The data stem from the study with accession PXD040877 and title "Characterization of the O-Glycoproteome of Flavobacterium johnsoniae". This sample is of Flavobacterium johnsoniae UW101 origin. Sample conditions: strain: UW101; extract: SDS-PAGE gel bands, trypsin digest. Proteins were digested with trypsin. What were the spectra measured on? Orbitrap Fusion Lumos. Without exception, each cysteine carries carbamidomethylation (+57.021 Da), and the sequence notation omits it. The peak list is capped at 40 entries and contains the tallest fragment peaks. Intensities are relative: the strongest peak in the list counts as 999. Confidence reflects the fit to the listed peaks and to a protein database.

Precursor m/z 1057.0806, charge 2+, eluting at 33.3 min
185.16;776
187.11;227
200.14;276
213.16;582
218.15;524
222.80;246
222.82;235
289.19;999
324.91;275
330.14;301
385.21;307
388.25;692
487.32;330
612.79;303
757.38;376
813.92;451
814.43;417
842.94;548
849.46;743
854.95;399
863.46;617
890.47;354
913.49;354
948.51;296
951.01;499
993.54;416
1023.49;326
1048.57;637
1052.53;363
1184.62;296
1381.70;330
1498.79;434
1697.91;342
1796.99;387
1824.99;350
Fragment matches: 185.16 [a2] | 200.14 [y2-H2O] | 213.16 [b2] | 218.15 [y2] | 289.19 [y3] | 330.14 [int(SNQ)] | 388.25 [y4] | 487.32 [y5] | 813.92 [b14++] | 814.43 [y8-NH3] | 854.95 [b15-NH3++] | 863.46 [b15++] | 948.51 [b17++] | 951.01 [y17++] | 1048.57 [precursor-NH3++] | 1498.79 [b13] | 1796.99 [a16] | 1824.99 [b16]
Proposed sequence: VLSNQDEVKRLSEQVVAAK
Estimated confidence: probable, 90%
Other possibilities: none
Modifications: none; Monoisotopic mass: 2112.1539 Da; Cleavages seen: 6 of 18; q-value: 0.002; Protein's organism: Flavobacterium johnsoniae; Neutral mass: 2112.147 Da; Order not fixed by the main ion series: V1-L2, S3-E13, A18-K19